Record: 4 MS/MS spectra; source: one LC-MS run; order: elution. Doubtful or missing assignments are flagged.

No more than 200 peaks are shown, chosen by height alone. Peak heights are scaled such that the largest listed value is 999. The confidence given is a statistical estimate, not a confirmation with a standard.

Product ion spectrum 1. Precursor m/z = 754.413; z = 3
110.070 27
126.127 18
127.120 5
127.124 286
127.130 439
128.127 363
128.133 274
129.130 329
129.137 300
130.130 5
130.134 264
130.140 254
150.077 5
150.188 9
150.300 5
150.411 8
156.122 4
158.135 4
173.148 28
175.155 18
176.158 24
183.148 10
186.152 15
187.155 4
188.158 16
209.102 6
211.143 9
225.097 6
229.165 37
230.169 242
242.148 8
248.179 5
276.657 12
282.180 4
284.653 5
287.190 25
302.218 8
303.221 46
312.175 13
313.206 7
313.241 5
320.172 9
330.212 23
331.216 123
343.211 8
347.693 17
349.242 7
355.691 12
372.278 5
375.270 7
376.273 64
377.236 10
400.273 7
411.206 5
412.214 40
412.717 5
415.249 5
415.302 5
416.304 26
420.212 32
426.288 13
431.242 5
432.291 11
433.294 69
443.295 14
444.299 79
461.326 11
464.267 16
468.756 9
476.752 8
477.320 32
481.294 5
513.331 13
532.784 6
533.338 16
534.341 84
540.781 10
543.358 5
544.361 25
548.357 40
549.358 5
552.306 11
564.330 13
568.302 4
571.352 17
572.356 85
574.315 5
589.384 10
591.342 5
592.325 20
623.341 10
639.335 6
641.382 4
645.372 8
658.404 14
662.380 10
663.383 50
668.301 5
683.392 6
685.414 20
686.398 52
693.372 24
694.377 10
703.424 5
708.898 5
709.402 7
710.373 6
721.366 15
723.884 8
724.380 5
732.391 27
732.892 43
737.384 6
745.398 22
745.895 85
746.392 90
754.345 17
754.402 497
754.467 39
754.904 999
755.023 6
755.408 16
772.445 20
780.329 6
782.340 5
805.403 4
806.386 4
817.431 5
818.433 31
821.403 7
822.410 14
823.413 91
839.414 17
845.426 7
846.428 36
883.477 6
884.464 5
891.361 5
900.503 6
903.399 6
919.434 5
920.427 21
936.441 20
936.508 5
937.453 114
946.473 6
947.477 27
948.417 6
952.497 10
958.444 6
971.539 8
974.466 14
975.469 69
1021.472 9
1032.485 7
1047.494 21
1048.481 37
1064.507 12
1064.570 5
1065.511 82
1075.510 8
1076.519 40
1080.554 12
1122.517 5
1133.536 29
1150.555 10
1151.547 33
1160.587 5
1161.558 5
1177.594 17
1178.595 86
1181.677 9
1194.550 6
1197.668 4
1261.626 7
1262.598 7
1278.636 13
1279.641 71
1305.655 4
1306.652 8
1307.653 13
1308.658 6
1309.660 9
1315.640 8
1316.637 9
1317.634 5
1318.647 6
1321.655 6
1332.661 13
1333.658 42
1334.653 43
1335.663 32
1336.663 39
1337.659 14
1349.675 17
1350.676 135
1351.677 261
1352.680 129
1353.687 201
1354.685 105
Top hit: unassigned
Precursor neutral mass: 2260.217 Da

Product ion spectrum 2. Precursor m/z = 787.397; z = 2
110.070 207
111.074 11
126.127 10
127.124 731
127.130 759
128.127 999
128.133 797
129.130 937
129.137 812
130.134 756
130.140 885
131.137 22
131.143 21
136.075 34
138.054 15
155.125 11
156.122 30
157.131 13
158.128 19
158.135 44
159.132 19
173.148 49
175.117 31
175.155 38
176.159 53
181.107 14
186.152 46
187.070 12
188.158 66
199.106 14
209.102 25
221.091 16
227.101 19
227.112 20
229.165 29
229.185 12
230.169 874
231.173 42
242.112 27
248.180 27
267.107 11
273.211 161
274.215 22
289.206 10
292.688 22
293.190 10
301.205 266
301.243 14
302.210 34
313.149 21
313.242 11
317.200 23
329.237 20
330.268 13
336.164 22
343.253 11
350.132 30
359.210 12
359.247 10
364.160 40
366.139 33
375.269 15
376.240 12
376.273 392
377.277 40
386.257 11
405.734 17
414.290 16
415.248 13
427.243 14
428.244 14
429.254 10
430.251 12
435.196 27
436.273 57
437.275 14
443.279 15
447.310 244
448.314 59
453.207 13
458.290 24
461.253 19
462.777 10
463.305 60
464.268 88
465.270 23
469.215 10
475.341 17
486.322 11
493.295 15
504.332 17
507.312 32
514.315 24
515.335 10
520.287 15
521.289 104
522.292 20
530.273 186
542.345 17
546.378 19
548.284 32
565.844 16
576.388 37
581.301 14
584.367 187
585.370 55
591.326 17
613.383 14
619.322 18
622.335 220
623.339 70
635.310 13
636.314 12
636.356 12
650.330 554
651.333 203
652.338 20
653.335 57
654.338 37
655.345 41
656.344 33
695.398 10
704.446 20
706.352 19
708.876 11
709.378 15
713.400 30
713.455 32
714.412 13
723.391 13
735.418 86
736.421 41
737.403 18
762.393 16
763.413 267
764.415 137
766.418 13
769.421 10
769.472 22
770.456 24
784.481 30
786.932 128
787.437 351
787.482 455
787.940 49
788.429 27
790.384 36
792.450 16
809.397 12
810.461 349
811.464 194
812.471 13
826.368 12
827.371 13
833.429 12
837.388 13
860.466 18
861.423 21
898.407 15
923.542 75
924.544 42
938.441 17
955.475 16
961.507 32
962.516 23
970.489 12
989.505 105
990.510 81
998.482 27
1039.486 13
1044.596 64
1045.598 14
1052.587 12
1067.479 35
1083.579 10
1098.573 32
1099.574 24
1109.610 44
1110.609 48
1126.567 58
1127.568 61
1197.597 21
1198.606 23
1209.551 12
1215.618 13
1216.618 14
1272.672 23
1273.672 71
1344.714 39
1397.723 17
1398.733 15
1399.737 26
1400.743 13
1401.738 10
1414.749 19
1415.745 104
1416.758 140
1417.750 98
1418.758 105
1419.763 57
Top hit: [TMT6plex]-SSGSASMTEMK[TMT6plex], 90%
Modified residues: a TMT 6/10/11-plex tag on the N-terminus and a TMT 6/10/11-plex tag on K11 | Chemical formula: C58[13C]8H114N14[15N]2O23S2 | Calculated monoisotopic mass: 1572.7893 Da | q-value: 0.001 | Precursor neutral mass: 1572.779 Da
Matched peaks: 376.273 -> y1; 507.312 -> y2; 636.356 -> y3; 737.403 -> y4; 955.475 -> y6; 317.200 -> b1; 461.253 -> b3; 548.284 -> b4; 619.322 -> b5; 706.352 -> b6; 837.388 -> b7; 938.441 -> b8; 1067.479 -> b9; 359.247 -> y1-NH3; 530.273 -> b4-H2O; 289.206 -> a1; 376.240 -> a2; 520.287 -> a4; 591.326 -> a5; 809.397 -> a7; 1039.486 -> a9; 230.169 -> tag ion; 126.127 -> tag reporter; 127.124 -> tag reporter; 127.130 -> tag reporter; 128.127 -> tag reporter; 128.133 -> tag reporter; 129.130 -> tag reporter; 129.137 -> tag reporter; 130.134 -> tag reporter; 130.140 -> tag reporter; 131.137 -> tag reporter; 131.143 -> tag reporter; 231.173 -> tag ion+i; 377.277 -> y1+i

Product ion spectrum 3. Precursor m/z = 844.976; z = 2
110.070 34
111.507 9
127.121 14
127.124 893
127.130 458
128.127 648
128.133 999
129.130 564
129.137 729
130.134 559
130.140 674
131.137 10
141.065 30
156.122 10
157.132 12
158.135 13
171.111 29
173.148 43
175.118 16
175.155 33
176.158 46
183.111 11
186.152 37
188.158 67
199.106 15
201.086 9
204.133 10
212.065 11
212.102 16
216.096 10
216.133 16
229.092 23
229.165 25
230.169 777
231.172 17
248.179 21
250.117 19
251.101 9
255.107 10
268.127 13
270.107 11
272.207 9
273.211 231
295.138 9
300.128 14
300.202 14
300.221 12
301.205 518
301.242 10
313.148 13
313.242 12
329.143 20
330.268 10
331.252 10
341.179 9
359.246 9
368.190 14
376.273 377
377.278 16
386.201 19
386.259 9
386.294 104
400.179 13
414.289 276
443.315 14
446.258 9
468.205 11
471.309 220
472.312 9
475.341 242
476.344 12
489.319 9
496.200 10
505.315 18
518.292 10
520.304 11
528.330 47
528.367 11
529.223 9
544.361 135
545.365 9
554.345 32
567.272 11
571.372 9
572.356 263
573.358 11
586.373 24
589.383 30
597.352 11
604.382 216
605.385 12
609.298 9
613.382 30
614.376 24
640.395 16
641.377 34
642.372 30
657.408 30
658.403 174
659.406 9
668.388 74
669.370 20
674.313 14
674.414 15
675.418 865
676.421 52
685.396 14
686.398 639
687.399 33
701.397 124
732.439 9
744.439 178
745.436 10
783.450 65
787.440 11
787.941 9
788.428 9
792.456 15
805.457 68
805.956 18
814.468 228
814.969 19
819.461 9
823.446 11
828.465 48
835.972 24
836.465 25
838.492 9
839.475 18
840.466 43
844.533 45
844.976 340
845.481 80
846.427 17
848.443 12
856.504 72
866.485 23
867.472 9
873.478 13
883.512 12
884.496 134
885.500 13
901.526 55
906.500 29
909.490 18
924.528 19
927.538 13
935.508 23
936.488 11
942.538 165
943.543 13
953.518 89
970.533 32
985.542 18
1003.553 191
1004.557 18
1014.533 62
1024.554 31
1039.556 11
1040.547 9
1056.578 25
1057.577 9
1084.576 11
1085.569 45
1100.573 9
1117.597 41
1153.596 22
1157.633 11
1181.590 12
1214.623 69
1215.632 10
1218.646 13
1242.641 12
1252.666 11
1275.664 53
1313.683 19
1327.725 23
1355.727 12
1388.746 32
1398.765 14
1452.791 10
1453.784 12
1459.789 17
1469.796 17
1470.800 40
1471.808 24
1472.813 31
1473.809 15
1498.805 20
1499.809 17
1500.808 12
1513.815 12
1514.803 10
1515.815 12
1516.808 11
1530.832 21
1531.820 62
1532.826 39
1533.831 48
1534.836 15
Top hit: no peptide assigned
Precursor neutral mass: 1687.937 Da

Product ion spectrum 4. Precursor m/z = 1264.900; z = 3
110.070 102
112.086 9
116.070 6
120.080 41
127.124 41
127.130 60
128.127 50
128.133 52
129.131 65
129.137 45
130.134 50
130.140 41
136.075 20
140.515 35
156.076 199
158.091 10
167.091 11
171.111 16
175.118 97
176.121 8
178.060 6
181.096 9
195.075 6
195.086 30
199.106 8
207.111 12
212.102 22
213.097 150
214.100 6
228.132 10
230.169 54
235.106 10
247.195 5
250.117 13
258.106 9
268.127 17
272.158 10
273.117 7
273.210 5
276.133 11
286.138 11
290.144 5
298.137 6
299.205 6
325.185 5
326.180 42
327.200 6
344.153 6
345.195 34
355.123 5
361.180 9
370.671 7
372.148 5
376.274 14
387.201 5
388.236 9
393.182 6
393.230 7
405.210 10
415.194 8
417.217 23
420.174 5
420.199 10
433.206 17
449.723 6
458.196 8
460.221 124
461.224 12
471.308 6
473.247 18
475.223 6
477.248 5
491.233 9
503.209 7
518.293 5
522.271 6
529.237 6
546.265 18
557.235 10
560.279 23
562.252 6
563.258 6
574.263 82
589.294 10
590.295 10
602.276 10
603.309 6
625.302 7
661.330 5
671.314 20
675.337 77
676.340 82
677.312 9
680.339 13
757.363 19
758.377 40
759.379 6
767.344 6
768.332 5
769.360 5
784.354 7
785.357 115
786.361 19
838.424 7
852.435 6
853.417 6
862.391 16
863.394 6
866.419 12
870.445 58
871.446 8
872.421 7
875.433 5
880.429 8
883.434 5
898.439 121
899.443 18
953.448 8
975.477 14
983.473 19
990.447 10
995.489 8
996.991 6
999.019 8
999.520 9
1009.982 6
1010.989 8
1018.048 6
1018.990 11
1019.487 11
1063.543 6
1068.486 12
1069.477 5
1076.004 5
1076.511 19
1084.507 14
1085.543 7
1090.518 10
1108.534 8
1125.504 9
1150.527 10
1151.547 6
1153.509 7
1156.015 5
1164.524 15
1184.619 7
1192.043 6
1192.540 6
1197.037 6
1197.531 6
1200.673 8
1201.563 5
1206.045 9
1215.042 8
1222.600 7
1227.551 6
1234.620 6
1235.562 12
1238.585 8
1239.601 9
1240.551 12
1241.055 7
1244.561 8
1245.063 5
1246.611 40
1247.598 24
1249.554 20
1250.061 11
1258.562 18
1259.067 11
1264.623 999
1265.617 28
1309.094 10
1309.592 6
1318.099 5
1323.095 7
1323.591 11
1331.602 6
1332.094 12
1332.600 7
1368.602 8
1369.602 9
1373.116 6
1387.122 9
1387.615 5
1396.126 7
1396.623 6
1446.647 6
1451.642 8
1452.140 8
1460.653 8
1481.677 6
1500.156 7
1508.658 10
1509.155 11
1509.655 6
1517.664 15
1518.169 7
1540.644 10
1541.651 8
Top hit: [TMT6plex]-YEGTWSN[Deamidated]GLQDGYGVETYGDGGTYQGQWAGGMR as its M+2 isotope, 90%
Modified residues: a TMT 6/10/11-plex tag on the N-terminus and deamidation on N7 | Chemical formula: C163[13C]4H233N42[15N]O57S | Calculated monoisotopic mass: 3789.6481 Da | Precursor neutral mass: 3791.678 Da (M+2 peak)
Matched peaks: 175.118 -> y1; 420.199 -> y4; 491.233 -> y5; 677.312 -> y6; 862.391 -> y8; 990.447 -> y9; 1153.509 -> y10; 1368.602 -> y13; 1540.644 -> y15; 393.230 -> b1; 522.271 -> b2; 680.339 -> b4; 866.419 -> b5; 953.448 -> b6; 1125.504 -> b8; 1238.585 -> b9; 158.091 -> y1-NH3; 838.424 -> a5; 112.086 -> imm(R-NH3); 136.075 -> imm(Y); 230.169 -> tag ion; 127.124 -> tag reporter; 127.130 -> tag reporter; 128.127 -> tag reporter; 128.133 -> tag reporter; 129.131 -> tag reporter; 129.137 -> tag reporter; 130.134 -> tag reporter; 130.140 -> tag reporter; 176.121 -> y1+i; 863.394 -> y8+i; 1369.602 -> y13+i; 1541.651 -> y15+i

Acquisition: The digestion used trypsin. Note that fragmentation was by HCD.